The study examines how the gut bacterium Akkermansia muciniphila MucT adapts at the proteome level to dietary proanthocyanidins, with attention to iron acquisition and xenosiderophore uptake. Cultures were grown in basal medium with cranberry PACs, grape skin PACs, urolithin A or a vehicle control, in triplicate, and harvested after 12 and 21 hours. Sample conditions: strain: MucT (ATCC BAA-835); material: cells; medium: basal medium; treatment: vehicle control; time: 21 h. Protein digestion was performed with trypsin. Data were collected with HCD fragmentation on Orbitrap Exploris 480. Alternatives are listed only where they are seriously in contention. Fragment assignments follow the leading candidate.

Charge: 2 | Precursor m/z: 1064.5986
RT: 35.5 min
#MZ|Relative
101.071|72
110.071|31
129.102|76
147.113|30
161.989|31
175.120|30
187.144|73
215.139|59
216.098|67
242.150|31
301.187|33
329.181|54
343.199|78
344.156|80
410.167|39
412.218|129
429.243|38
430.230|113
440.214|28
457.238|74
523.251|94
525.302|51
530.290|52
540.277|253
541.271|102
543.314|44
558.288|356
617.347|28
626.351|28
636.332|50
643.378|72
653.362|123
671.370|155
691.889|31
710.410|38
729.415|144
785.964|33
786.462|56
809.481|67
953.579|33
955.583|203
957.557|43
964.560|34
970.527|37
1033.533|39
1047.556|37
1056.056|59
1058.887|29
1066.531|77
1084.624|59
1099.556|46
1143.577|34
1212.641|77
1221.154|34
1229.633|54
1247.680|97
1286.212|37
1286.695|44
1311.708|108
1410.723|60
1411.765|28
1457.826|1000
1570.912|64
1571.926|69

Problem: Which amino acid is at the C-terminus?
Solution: It is lysine (K).

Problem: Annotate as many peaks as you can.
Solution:
147.113	y1 +K
617.347	y5
955.583	y8 +PKL
1084.624	y9 +E
1247.680	y10 +Y
1457.826	y12 +PI
729.415	y12++
1570.912	y13 +I
785.964	y13++
215.139	b2 +TL
343.199	b3 +Q
430.230	b4 +S
558.288	b6 +GA
671.370	b7 +I
129.102	y1-H2O
412.218	b4-H2O
540.277	b6-H2O
653.362	b7-H2O
187.144	a2
530.290	a6
643.378	a7
216.098	internal-QS
242.150	internal-LQ
329.181	internal-LQS
344.156	internal-QSGA
710.410	internal-PKLEEL
101.071	Imm-Q
786.462	y13++ M+1
1571.926	y13 M+1

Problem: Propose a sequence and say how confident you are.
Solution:
1. TLQSGAIPIYEPKLEELVK, probability 99%

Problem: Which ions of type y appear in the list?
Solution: y1, y5, y8, y9, y10, y12 and y13.

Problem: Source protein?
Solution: UDP-glucose 6-dehydrogenase (Amuc_1435, B2UKY4), residues 38 to 56.

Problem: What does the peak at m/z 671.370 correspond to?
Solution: m/z 671.370: b7, the first 7 residues (TLQSGAI), charge 1+.

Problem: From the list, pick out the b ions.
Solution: b2, b3, b4, b6 and b7.